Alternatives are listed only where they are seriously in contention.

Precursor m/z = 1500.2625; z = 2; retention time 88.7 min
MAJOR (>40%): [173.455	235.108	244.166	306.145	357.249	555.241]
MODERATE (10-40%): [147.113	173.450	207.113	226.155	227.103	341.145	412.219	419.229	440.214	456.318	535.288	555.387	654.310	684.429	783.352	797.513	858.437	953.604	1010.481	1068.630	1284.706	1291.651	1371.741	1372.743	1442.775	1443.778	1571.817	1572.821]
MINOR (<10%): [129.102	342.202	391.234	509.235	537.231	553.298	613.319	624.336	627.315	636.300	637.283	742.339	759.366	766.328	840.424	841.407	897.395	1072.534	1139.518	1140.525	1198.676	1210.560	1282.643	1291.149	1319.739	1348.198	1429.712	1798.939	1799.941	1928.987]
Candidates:
* SFALPENVDVENIEASSEN[+0.9840]GVLEVVLPK, probability 0.99
Bonds covered: 20 of 27
Observed mass: 2998.510 Da
Stretches of unproven order: S1-F2, P5-N7, D9-V10, N12-I13, S17-E18, G20-V21
Assigned peaks: 147.11 -> y1; 244.17 -> y2; 357.25 -> y3; 456.32 -> y4; 555.39 -> y5; 684.43 -> y6; 797.51 -> y7; 953.60 -> y9; 1068.63 -> y10; 1284.71 -> y12; 1371.74 -> y13; 1442.78 -> y14; 1571.82 -> y15; 1798.94 -> y17; 1291.15 -> y24^2; 235.11 -> b2; 306.15 -> b3; 419.23 -> b4; 759.37 -> b7; 858.44 -> b8; 1072.53 -> b10; 129.10 -> y1-H2O; 226.16 -> y2-H2O; 1282.64 -> y24-NH3^2; 627.32 -> b6-H2O; 742.34 -> b7-NH3; 840.42 -> b8-H2O; 841.41 -> b8-NH3; 207.11 -> a2; 391.23 -> a4; 227.10 -> PE internal; 341.15 -> PEN internal; 342.20 -> VLE internal; 440.21 -> PENV internal; 555.24 -> PENVD internal; 654.31 -> PENVDV internal; 1372.74 -> y13 isotope; 1443.78 -> y14 isotope; 1572.82 -> y15 isotope; 1799.94 -> y17 isotope

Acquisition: The study's record names Sulfurospirillum multivorans and Sulfurospirillum cavolei NBRC 109482. Sample details: material: cells; extract: crude extract, short SDS gel cleanup. The protease here was trypsin. Acquisition: HCD on Orbitrap Fusion.